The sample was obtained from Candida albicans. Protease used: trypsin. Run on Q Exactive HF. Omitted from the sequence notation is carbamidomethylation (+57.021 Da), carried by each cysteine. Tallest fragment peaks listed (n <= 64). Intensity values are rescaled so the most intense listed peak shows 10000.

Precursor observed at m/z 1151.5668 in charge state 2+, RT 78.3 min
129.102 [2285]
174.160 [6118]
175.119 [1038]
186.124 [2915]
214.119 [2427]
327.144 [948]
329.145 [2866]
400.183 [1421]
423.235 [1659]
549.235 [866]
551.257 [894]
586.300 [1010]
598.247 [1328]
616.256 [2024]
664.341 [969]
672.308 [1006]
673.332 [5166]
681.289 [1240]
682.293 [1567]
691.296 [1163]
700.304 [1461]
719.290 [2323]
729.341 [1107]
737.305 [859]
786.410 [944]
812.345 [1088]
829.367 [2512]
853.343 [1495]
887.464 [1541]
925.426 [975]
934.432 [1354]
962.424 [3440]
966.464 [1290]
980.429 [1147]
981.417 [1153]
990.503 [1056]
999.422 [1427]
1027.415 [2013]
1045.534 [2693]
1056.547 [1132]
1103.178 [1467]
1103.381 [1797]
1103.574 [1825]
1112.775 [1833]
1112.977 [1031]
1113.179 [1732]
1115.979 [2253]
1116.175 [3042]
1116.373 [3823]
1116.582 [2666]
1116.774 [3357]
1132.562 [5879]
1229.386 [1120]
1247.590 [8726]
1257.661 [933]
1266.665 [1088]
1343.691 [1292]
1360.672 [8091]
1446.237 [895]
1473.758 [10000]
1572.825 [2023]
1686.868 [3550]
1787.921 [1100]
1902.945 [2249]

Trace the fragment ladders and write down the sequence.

Neutral precursor mass: 2301.119 Da, from m/z 1151.5668 at charge 2+.

For the y series, read from the C-terminus and start from water plus a proton (19.018):
y1 175.119: +156.101 = R
y3 423.235: +248.116 = a gap (could be F + T, in either order)
y4 586.300: +163.065 = Y
y5 673.332: +87.032 = S
y6 786.410: +113.078 = L/I
y7 887.464: +101.054 = T
y9 1045.534: +158.070 = a gap (could be A + S, or G + T, in either order)
y10 1132.562: +87.028 = S
y11 1247.590: +115.028 = D
y12 1360.672: +113.082 = L/I
y13 1473.758: +113.086 = L/I
y14 1572.825: +99.067 = V
y15 1686.868: +114.043 = N
y16 1787.921: +101.053 = T
y17 1902.945: +115.024 = a gap consistent with D
Taking the last y ion from MH+ leaves 399.18 = a gap of unknown composition

The b-ion series, read from the N-terminus, with a start of 1.007 (one proton):
b2 214.119: +213.112 = a gap (could be G + R, or N + V, in either order)
b3 329.145: +115.026 = D
b4 400.183: +71.038 = A
b6 616.256: +216.073 = a gap (could be D + T, or E + S, in either order)
b8 829.367: +213.111 = a gap (could be G + R, or N + V, in either order)

From these steps alone: <213.112>DA<115.024>TNVLLDS<158.070>TLSY<248.116>R. L is written for L/I.

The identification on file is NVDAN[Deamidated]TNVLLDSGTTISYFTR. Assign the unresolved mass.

- NV: calculated 213.111, observed 213.112
- N[Deamidated]: calculated 115.027, observed 115.024
- GT: calculated 158.069, observed 158.070
- FT: calculated 248.116, observed 248.116
Calculated mass 2301.112 Da; observed 2301.119 Da.

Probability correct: 99%
Annotation:
1473.758 y13
1247.590 y11
1360.672 y12
1132.562 y10
673.332 y5
1686.868 y15
186.124 a2
329.145 b3
1045.534 y9
829.367 b8
214.119 b2
1902.945 y17
616.256 b6
1572.825 y14
423.235 y3
887.464 y7
400.183 b4
598.247 b6-H2O
1787.921 y16
812.345 b8-NH3
175.119 y1
586.300 y4
925.426 b9-NH3
786.410 y6